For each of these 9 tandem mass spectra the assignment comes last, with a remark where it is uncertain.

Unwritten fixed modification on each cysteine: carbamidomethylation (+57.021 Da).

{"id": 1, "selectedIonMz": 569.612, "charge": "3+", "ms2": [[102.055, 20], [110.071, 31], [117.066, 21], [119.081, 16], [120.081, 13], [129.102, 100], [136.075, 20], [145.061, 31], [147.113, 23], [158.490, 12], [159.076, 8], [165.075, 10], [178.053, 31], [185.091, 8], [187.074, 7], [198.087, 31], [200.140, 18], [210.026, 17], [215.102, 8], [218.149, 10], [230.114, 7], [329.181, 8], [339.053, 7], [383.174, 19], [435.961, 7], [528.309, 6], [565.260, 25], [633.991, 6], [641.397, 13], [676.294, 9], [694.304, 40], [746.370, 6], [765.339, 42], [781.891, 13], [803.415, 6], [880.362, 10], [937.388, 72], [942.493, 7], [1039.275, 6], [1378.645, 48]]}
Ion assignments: y1 +K 147.113 | y2 +A 218.149 | y4 +W(+31.99)E 565.260 | y5 +E 694.304 | y6 +A 765.339 | y6(2+) 383.174 | y7 +D 880.362 | y8 +G 937.388 | y12 1378.645 | y13(2+) +L 746.370 | y14(2+) +A 781.891 | b2 +GS 145.061 | b4 +AL 329.181 | b6 +KA 528.309 | b7 +L 641.397 | b10 +EGD 942.493 | y1-18 129.102 | y2-18 200.140 | y5-18 676.294 | b3-18 198.087 | a2 117.066 | int(SA) 159.076 | imm E 102.055
Suggested sequence: GSALKALEGDAEW(+31.99)EAK (prob. 90%)
Modifications: dioxidation on W13
Chemical formula: C73H115N19O28
Monoisotopic mass: 1705.8159 Da
Share of listed intensity explained: 73%
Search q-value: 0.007
Observed mass: 1705.814 Da

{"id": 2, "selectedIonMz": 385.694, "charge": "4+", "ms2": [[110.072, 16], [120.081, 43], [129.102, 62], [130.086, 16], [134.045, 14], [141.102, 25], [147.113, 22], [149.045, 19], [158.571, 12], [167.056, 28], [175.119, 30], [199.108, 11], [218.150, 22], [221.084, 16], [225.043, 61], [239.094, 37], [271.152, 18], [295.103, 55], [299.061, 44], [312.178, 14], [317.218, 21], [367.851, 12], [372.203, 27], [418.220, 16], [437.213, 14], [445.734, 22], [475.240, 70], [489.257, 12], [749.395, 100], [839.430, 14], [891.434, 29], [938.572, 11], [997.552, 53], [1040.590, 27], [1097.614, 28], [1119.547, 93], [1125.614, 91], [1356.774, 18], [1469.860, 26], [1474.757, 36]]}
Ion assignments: y1 +K 147.113 | y6 749.395 | b2 +RN 271.152 | b3 +F 418.220 | b4 +G 475.240 | y1-18 129.102 | y1-17 130.086 | imm F 120.081
Suggested sequence: RNFGM(+15.99)PAPEGYRK via the M+1 peak (prob. 80%)
Observed mass: 1538.747 Da (M+1 peak)

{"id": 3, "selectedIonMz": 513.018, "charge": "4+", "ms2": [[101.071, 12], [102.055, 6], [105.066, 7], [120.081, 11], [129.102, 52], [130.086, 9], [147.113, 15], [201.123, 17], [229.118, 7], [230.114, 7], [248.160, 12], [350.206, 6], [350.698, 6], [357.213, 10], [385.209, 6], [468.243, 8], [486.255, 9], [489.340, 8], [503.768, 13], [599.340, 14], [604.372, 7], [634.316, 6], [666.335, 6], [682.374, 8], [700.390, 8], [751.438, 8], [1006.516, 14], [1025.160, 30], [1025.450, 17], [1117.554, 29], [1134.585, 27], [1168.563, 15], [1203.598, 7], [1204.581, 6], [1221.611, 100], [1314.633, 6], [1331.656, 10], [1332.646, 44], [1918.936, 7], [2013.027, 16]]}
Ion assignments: y1 +K 147.113 | y2 +T 248.160 | y4 +KL 489.340 | y5 +D 604.372 | y6 +F 751.438 | y9 +D(-18.01)GT 1006.516 | y9(2+) 503.768 | y10 +Q 1134.585 | y11 +S 1221.611 | b3 +LKD 357.213 | b5 +LE 599.340 | b6 +T 700.390 | b6(2+) 350.698 | y1-18 129.102 | y1-17 130.086 | y10-17 1117.554 | y11-18 1203.598 | y11-17 1204.581 | y12-18 1331.656 | y12-17 1332.646 | y12-18(2+) 666.335 | y17-17 1918.936 | b6-18 682.374 | int(DL-28) 201.123 | int(DL) 229.118 | int(TQ) 230.114 | int(KDLE) 486.255 | imm Q 101.071 | imm E 102.055 | imm F 120.081
Suggested sequence: LKDLETQSQD(-18.01)GTFDKLTK (prob. 50%); LKDLETQSQDGT(-18.01)FDKLTK (prob. 35%)
Observed mass: 2048.043 Da

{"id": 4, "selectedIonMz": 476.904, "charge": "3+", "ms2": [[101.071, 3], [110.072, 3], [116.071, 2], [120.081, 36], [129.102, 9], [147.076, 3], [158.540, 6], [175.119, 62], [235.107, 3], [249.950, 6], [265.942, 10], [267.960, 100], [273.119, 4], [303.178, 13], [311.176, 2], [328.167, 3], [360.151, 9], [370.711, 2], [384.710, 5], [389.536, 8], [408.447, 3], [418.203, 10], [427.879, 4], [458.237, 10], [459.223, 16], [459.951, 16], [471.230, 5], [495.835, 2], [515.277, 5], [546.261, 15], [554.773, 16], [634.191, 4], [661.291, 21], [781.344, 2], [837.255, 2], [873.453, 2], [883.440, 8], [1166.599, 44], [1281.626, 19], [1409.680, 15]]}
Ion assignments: y1 +R 175.119 | y3 +GA 303.178 | y4 +D 418.203 | y6 +GA 546.261 | y7 +D 661.291 | y10(2+) +RVI 515.277 | y11 +H 1166.599 | y11(3+) 389.536 | y12 +D 1281.626 | y12(3+) 427.879 | b5(2+) 328.167 | b6(2+) +I 384.710 | b7 +D 883.440 | a2 235.107 | parent-17(3+) 471.230 | imm H 110.072 | imm F 120.081
Suggested sequence: FDHRVIDGADGAR (prob. 99%)
Modifications: none
Chemical formula: C60H93N21O20
Monoisotopic mass: 1427.6906 Da
Share of listed intensity explained: 52%
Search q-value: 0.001
Observed mass: 1427.690 Da
Specificity: one end was not made by the enzyme

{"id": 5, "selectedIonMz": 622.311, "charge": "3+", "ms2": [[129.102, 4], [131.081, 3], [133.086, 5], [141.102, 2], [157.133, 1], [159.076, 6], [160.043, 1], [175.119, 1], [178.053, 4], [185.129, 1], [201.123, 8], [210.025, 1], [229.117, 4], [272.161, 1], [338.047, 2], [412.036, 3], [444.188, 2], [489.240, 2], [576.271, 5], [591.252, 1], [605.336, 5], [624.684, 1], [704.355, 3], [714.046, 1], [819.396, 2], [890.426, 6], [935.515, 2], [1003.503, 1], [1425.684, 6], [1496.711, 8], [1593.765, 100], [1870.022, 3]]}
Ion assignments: y1 +R 175.119 | y5 489.240 | y6 +S 576.271 | y7 +K 704.355 | y8 +D 819.396 | y9 +A 890.426 | y10 +I 1003.503 | y13 +GW(+31.99)F 1425.684 | y14 +A 1496.711 | y15 +P 1593.765 | b2 +SA 159.076 | b3 +L 272.161 | a2 131.081 | int(AL-28) 157.133 | int(AL) 185.129 | int(PAGW(+31.99)) 444.188 | int(PAGW(+31.99)F) 591.252
Suggested sequence: SALPAGW(+31.99)FIADKSGAGER (prob. 85%)
Modifications: dioxidation on W7
Chemical formula: C82H125N23O27
Monoisotopic mass: 1863.9115 Da
Share of listed intensity explained: 76%
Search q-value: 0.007
Observed mass: 1863.911 Da

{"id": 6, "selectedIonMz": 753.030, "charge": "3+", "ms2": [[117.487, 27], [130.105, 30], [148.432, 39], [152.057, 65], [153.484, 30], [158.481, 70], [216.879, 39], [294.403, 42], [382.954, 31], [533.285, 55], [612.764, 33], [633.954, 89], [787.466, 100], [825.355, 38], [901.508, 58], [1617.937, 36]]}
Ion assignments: y8 787.466 | y9 +N 901.508 | b6 825.355 | b10(2+) 612.764
Suggested sequence: FYRENDPTNSMNPGIGKTSK via the M+1 peak (prob. 60%)
Observed mass: 2256.068 Da (M+1 peak)

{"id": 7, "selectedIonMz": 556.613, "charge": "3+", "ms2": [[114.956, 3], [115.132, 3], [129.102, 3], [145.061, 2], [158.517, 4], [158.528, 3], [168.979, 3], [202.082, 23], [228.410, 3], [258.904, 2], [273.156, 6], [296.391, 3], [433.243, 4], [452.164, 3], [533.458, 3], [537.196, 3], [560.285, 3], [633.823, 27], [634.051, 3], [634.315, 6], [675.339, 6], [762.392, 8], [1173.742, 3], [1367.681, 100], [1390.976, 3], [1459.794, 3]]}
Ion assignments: y10(2+) 560.285 | y11(2+) +F 633.823 | y12 +T 1367.681 | y14(2+) +GV 762.392 | b2 +SG 145.061 | b3 +G 202.082 | y1-18 129.102 | y12-18(2+) 675.339
Suggested sequence: SGGVTFAARPQD(-18.01)HSQK (prob. 20%); SGGVTFAARPQDHS(-18.01)QK (prob. 15%)
Observed mass: 1666.817 Da

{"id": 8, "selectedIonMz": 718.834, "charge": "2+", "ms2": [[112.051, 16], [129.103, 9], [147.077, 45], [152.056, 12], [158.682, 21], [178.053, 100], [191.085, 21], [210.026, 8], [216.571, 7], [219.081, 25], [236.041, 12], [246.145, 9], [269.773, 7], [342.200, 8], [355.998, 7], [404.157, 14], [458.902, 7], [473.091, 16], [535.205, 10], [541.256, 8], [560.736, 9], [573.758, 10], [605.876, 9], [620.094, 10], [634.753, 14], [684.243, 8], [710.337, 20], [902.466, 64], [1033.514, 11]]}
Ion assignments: y1 +Q 147.077 | y2 +V 246.145 | y8 902.466 | y9 +M 1033.514 | b2 +M(+15.99)A 219.081 | b4 +GQ 404.157 | b5 +M 535.205 | a2 191.085
Suggested sequence: M(+15.99)AGQMGNERVTVQ (prob. 80%)
Observed mass: 1435.653 Da

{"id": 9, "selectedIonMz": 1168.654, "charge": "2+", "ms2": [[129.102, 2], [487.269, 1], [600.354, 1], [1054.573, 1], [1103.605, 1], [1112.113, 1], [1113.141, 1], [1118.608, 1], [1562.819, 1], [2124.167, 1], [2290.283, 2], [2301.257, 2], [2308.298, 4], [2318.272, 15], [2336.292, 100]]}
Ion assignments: y1-18 129.102 | parent 2336.292
Suggested sequence: MQVILLDKVANLGSLGD(-18.01)QVNVK (prob. 10%); MQVILLD(-18.01)KVANLGSLGDQVNVK (prob. 10%); MQVILLDKVANLGS(-18.01)LGDQVNVK (prob. 5%)
Observed mass: 2335.293 Da

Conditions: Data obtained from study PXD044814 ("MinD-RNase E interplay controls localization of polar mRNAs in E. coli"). Sampled organism(s): Escherichia coli. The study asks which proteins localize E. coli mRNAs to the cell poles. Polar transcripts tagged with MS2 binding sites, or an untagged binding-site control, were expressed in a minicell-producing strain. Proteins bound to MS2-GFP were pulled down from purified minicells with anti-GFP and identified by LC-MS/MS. Peptides were produced with trypsin as the protease. The instrument used was Q Exactive Plus. Processing: isotope clusters collapsed and converted to charge 1; other peaks left as measured.